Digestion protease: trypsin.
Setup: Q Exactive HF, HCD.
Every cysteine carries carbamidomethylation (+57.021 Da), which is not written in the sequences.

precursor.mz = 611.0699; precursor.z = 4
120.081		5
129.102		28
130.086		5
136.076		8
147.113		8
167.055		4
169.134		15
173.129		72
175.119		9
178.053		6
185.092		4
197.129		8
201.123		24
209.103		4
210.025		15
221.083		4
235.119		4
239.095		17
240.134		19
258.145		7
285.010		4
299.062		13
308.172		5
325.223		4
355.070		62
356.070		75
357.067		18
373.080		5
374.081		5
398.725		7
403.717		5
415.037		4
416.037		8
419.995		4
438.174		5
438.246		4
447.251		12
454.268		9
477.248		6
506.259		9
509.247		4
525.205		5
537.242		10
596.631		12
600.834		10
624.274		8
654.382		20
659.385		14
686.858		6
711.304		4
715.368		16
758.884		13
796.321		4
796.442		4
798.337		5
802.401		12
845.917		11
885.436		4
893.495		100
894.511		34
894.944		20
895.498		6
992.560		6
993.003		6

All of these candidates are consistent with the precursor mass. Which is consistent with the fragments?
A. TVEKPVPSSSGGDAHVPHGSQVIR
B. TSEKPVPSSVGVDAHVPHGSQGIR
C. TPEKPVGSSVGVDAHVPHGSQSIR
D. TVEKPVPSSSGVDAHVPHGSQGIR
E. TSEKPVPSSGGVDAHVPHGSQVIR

The answer is A, TVEKPVPSSSGGDAHVPHGSQVIR. How many b and y ions does each candidate match? 18 for A, 4 for B, 1 for C, 11 for D and 8 for E.

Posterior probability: 99%
Peaks accounted for:
ion	m/z
internal PV-CO	169.134
a2	173.129
y1	175.119
internal PS	185.092
internal PV	197.129
b2	201.123
internal AH	209.103
internal PH	235.119
internal EK-H2O	240.134
internal EK	258.145
internal AHV	308.172
internal KPV	325.223
y7^2+	398.725
y8-H2O^2+	438.246
y8^2+	447.251
internal VEKP	454.268
y14^3+	477.248
y15^3+	506.259
y18^3+	596.631
y11^2+	600.834
b6	654.382
y6	659.385
y13^2+	686.858
y14^2+	715.368
y15^2+	758.884
y7	796.442
y16^2+	802.401
y17^2+	845.917
y18-H2O^2+	885.436
y8	893.495
y9	992.560